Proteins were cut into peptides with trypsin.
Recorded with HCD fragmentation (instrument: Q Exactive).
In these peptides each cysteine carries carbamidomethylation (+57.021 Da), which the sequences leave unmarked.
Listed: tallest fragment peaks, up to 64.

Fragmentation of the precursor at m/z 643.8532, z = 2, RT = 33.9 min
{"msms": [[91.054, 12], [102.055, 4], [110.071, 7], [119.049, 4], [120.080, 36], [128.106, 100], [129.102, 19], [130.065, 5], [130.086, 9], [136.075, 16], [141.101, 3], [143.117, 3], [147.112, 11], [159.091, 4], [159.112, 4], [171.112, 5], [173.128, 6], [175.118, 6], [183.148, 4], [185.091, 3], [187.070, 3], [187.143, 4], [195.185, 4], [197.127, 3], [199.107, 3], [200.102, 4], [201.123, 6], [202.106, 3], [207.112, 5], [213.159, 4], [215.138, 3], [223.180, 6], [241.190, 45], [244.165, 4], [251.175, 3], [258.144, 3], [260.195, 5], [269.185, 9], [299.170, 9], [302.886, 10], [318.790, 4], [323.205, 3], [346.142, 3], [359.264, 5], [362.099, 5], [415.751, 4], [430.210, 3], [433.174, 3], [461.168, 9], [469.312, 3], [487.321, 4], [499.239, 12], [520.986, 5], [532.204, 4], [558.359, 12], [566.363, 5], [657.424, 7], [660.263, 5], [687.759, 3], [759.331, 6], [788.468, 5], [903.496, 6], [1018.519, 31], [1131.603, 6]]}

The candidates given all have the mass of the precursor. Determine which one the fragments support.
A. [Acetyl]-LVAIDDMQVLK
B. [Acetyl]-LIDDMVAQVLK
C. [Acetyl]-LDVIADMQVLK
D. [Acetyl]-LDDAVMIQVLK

B ([Acetyl]-LIDDMVAQVLK). In terms of matched b and y ions, the counts are 5 for A, 12 for B, 5 for C and 5 for D.

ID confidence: 90%
Identified fragments: 128.11 (a1), 129.10 (y1-H2O), 130.09 (y1-NH3), 143.12 (internal VA-CO), 147.11 (y1), 171.11 (internal VA), 200.10 (internal AQ), 213.16 (internal VL), 241.19 (a2), 251.18 (b2-H2O), 260.20 (y2), 269.19 (b2), 299.17 (internal VAQ), 346.14 (internal DMV), 359.26 (y3), 362.10 (internal DDM), 430.21 (internal MVAQ), 461.17 (internal DDMV), 469.31 (y4-H2O), 487.32 (y4), 499.24 (b4), 558.36 (y5), 657.42 (y6), 788.47 (y7), 903.50 (y8), 1018.52 (y9), 1131.60 (y10)